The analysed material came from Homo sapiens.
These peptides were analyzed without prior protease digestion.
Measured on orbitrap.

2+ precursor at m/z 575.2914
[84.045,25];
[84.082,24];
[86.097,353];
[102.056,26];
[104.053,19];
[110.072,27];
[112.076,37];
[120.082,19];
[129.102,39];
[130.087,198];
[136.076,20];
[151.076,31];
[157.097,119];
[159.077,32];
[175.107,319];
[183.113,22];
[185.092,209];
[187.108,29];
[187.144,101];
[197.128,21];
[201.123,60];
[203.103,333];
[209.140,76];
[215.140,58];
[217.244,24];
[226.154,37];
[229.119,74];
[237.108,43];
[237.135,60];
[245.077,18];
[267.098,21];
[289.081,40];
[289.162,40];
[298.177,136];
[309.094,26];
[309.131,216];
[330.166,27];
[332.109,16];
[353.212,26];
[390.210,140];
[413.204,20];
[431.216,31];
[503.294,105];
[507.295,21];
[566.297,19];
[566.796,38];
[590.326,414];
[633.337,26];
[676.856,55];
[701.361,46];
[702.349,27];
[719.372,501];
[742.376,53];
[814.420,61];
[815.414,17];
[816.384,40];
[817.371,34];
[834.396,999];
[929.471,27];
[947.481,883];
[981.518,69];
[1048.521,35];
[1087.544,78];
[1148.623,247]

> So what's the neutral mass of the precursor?
The expression (m/z − 1.00728) × 2 evaluates to 1148.568 Da.

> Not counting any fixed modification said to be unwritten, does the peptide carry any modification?
Modifications to report: none.

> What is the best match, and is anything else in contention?
1. TTLDESLTNR (very strong, 99%)

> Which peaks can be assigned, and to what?
| m/z | ion |
|---|---|
| 834.396 | y7 |
| 947.481 | y8 |
| 719.372 | y6 |
| 590.326 | y5 |
| 86.097 | Imm-L/I |
| 203.103 | b2 |
| 175.107 | a2 |
| 185.092 | b2-H2O |
| 390.210 | y3 |
| 298.177 | b3-H2O |
| 503.294 | y4 |
| 187.144 | int. TL-CO |
| 229.119 | int. LD |
| 201.123 | int. SL |
| 215.140 | int. TL |
| 701.361 | y6-H2O |
| 816.384 | y7-H2O |
| 289.162 | y2 |
| 1048.521 | y9 |
| 817.371 | y7-NH3 |
| 431.216 | b4 |
| 330.166 | int. TLD |
| 702.349 | y6-NH3 |
| 929.471 | y8-H2O |
| 102.056 | Imm-E |
| 84.045 | Imm-E-H2O |
| 183.113 | int. SL-H2O |
| 197.128 | int. TL-H2O |
| 413.204 | b4-H2O |
| 245.077 | int. DE |
| 332.109 | int. DES |

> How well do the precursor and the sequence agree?
Theoretical m/z 575.2909; mass error +0.8 ppm.

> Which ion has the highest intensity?
The identity of the m/z 834.396 peak is y7: the last 7 residues (DESLTNR), charge 1+.